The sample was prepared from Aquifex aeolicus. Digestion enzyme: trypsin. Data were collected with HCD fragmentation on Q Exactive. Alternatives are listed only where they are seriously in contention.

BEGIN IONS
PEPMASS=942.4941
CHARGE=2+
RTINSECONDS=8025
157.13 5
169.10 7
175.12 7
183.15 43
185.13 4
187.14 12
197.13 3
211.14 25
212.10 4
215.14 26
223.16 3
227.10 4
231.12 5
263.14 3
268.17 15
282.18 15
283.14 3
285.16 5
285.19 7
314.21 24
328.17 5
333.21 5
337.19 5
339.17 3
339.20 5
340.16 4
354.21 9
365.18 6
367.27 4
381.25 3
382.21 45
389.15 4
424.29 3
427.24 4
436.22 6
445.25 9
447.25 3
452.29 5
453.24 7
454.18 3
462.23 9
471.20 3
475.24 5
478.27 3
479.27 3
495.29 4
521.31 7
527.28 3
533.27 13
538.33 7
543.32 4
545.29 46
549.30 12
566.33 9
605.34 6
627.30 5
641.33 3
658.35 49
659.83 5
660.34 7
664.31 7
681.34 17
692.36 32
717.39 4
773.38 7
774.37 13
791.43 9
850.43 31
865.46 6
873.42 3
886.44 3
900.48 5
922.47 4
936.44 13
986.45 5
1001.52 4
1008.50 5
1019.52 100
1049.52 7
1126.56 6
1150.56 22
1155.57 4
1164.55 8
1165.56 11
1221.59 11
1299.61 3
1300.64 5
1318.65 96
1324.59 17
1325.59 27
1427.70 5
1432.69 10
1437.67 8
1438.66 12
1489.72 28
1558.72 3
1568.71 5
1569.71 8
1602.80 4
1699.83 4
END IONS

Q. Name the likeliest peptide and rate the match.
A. LAPIGNPAMPMVFPDSVK
Conf.: 0.99
Competing matches: nothing close

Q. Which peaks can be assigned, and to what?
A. 333.21 is y3+, 545.29 is y5+, 692.36 is y6+, 791.43 is y7+, 922.47 is y8+, 1019.52 is y9+, 1150.56 is y10+, 1221.59 is y11+, 1318.65 is y12+, 659.83 is y12++, 1432.69 is y13+, 1489.72 is y14+, 1602.80 is y15+, 850.43 is y16++, 185.13 is b2+, 282.18 is b3+, 452.29 is b5+, 566.33 is b6+, 865.46 is b9+, 527.28 is y5-H2O+, 1001.52 is y9-H2O+, 1300.64 is y12-H2O+, 549.30 is b6-NH3+, 717.39 is b8-NH3+, 157.13 is a2+, 424.29 is a5+, 538.33 is a6+, 169.10 is int AP, 183.15 is int PI-CO, 211.14 is int PI, 212.10 is int NP, 231.12 is int MV, 268.17 is int PIG, 283.14 is int NPA, 285.16 is int IGN, 328.17 is int PMV, 339.20 is int APIG, 340.16 is int GNPA, 382.21 is int PIGN, 475.24 is int PMVF, 660.34 is y12++ isotope
Likely also present: TLVMIC[Carbamidomethyl]DIYDPVTGER [z=2] - 175.12 is y1+, 215.14 is b2+, 314.21 is b3+, 445.25 is b4+, 462.23 is y4+, 658.35 is y6+, 773.38 is y7+, 936.44 is y8+, 1164.55 is y10+, 1324.59 is y11+, 1437.67 is y12+, 1568.71 is y13+